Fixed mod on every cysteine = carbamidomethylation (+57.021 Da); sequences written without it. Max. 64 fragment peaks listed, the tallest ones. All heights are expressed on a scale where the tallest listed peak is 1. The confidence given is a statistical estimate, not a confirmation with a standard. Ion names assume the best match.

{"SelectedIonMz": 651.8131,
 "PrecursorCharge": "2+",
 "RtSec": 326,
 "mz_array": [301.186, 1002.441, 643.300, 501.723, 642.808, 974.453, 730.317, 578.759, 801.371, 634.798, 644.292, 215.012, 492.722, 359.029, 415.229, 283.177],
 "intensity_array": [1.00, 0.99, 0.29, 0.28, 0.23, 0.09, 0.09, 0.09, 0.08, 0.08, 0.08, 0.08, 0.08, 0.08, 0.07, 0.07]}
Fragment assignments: 301.186 is y3, 415.229 is y4, 730.317 is b6, 801.371 is b7, 1002.441 is b9, 501.723 is b9++, 578.759 is b11++, 283.177 is y3-H2O, 492.722 is b9-H2O++, 642.808 is p-H2O++, 643.300 is p-NH3++
Interpretation: GRYSHEASNPGK (fairly confident, 90%)
Mods: none | Molecular formula: C54H83N19O19 | Monoisotopic mass: 1301.6113 Da | Error: +0.3 ppm | Explained intensity: 89% | Backbone bonds with an ion: 5 of 11 | Protein match: Large ribosomal subunit protein uL22 (100118206, A0A7M7HJN3) | Precursor neutral mass: 1301.612 Da

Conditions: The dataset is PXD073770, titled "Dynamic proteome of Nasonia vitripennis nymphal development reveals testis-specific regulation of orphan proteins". Material from Nasonia vitripennis was analysed. Enzyme: trypsin. MS/MS acquired on Q Exactive HF.